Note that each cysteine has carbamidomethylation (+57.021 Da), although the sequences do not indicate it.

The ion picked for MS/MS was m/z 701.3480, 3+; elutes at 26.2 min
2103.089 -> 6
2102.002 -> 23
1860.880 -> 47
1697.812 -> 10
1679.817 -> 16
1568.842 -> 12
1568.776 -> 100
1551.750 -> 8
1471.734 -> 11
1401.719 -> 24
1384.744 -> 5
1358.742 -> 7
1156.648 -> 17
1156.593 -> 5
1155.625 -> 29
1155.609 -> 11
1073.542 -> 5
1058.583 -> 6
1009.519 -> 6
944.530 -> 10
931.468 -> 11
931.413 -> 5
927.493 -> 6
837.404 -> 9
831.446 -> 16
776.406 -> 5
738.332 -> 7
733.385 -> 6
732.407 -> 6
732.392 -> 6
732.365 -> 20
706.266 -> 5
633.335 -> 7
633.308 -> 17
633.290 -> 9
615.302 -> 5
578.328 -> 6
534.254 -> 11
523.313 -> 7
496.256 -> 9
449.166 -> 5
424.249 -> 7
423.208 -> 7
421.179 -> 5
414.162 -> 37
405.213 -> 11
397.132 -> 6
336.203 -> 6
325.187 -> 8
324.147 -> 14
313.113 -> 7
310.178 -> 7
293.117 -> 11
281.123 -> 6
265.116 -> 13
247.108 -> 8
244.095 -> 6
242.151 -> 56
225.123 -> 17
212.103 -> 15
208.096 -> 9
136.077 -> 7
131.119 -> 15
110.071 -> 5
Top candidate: LQYEPSNDPNLVVHWYK
P(correct): 0.99
Modifications: none; Theoretical neutral mass: 2101.0269 Da; Error: -2.2 ppm; Explained intensity: 60%; Cleavages seen: 12 of 16; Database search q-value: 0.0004; Protein match: Titin (TASK_LOCUS21, A0A0R3VSA4); Location: 452-468; Order not fixed by the main ion series: L1-Q2, S6-D8, Y16-K17
Identified fragments:
y2: 310.178
y3: 496.256
y4: 633.308
y5: 732.392
y6: 831.446
y7: 944.530
y8: 1058.583
y9: 1155.625
y9(2+): 578.328
y12: 1471.734
y13: 1568.776
y14: 1697.812
y15: 1860.880
b2: 242.151
b3: 405.213
b4: 534.254
y4-H2O: 615.302
y7-NH3: 927.493
y13-NH3: 1551.750
y14-H2O: 1679.817
b2-NH3: 225.123
internal PN: 212.103
internal HW: 324.147
internal PNL: 325.187
internal VVH: 336.203
internal PSND: 414.162
immonium H: 110.071
immonium Y: 136.077

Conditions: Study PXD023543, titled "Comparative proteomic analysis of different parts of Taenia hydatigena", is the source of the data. This one is from Taenia hydatigena. enzyme=trypsin. Instrument: TripleTOF 5600.